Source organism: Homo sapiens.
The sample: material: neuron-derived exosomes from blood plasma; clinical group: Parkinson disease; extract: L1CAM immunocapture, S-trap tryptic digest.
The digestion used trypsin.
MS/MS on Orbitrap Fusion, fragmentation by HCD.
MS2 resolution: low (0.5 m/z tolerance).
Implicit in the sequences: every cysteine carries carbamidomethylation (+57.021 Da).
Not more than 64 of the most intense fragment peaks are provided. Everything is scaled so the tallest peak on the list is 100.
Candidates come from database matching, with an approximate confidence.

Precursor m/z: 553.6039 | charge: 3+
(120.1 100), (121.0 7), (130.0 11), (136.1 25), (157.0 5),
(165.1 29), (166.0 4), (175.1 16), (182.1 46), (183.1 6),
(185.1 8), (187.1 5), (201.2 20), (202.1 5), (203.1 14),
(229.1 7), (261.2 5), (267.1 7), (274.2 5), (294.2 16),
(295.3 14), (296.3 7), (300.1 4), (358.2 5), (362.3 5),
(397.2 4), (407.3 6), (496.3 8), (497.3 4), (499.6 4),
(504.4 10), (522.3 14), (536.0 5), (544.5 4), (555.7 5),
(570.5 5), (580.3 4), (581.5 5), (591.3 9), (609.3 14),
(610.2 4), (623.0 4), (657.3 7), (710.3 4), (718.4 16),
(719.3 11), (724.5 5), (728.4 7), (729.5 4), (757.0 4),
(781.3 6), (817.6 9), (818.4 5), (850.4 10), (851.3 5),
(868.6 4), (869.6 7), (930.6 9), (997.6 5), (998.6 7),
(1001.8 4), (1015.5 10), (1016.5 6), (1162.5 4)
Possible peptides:
  TTPPVLDSDGSFFLY (prob. 99%)
Mods: none
Mass error: +1.4 ppm
Bond coverage: 6 of 14
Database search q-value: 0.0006
Observed mass: 1657.790 Da
Peptide ends: one end was not made by the enzyme
Order not shown by the fragments: L6-D7, S8-L14
Identified fragments:
ion	m/z
y_1	182.1
b_2	203.1
b_3	300.1
b_4	397.2
b_5	496.3
b_7	724.5
y_1-NH3	165.1
b_2-H2O	185.1
b_6-H2O	591.3
a_2	175.1
b_6 or b_12 2+	609.3
imm. F	120.1
imm. Y	136.1